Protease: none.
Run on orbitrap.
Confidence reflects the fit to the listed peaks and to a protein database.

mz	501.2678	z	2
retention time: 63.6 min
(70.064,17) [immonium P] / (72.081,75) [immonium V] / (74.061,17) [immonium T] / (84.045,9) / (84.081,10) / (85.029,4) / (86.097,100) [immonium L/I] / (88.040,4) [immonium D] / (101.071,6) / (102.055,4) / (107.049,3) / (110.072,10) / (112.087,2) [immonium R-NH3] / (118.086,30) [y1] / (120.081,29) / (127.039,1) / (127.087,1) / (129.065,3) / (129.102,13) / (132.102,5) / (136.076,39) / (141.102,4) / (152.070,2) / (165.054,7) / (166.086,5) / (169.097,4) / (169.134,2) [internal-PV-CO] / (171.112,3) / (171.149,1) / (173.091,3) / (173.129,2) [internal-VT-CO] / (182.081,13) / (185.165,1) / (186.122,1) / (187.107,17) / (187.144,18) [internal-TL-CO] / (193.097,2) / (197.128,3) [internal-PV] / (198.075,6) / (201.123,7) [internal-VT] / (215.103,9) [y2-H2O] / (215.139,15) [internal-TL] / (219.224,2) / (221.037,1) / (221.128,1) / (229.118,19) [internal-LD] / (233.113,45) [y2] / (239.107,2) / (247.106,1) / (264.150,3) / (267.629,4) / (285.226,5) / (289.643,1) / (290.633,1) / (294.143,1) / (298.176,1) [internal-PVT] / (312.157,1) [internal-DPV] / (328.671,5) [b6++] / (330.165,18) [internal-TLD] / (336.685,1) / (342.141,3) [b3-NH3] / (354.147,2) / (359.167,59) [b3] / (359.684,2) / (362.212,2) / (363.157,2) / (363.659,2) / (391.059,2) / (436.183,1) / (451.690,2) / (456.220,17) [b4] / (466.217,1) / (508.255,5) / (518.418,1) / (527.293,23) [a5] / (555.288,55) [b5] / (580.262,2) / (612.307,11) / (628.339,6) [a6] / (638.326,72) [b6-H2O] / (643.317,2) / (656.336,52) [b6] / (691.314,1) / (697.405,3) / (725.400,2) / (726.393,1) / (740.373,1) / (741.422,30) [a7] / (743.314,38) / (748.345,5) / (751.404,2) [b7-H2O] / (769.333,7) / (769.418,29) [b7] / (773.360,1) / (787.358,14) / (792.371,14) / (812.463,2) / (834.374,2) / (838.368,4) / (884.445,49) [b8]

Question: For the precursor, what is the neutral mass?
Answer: The expression (m/z − 1.00728) × 2 evaluates to 1000.521 Da.

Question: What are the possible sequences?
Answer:
* RSDPVTLDV | 0.99

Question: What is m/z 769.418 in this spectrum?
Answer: m/z 769.418 represents b7, namely the first 7 residues (RSDPVTL), charge 1+.

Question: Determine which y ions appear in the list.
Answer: y1 and y2.

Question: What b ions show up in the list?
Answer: b3, b4, b5, b6, b7 and b8.